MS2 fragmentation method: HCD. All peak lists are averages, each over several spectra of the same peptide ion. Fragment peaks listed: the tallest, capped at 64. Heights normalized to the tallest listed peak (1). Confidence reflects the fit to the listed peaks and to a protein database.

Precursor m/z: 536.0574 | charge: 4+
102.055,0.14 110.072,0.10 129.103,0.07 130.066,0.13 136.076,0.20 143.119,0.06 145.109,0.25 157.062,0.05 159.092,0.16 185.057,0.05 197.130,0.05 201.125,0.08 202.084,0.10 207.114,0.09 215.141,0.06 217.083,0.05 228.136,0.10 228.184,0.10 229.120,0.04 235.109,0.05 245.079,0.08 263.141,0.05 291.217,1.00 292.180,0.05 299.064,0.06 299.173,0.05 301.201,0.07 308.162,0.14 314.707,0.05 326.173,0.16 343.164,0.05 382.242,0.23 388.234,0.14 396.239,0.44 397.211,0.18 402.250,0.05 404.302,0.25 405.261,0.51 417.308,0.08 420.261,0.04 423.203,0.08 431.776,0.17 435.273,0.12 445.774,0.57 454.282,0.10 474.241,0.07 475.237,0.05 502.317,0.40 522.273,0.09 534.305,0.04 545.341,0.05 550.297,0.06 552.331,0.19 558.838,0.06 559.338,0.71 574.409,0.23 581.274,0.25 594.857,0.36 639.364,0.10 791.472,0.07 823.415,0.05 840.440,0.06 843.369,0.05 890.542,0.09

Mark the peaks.
mz,ion
136.076,Y immonium
145.109,intact tag
201.125,LS internal
202.084,SN internal
207.114,SF-CO internal
228.136,LN internal
235.109,SF internal
263.141,YV internal
291.217,y1
299.173,LNA internal
314.707,b3(2+)
388.234,y2-NH3
396.239,b4(2+)
405.261,y2
417.308,b1
445.774,b5(2+)
474.241,PNYV internal
502.317,b6(2+)
552.331,y3
559.338,b7(2+)
594.857,b8(2+)
639.364,y4
791.472,b4
823.415,y6-NH3
840.440,y6
890.542,b5

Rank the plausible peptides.
* (itraq4)-K(itraq4)PNYVLNALSNSFNK(itraq4): 99%

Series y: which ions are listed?
y1, y2, y3, y4 and y6.

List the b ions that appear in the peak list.
b1, b3, b4, b5, b6, b7 and b8.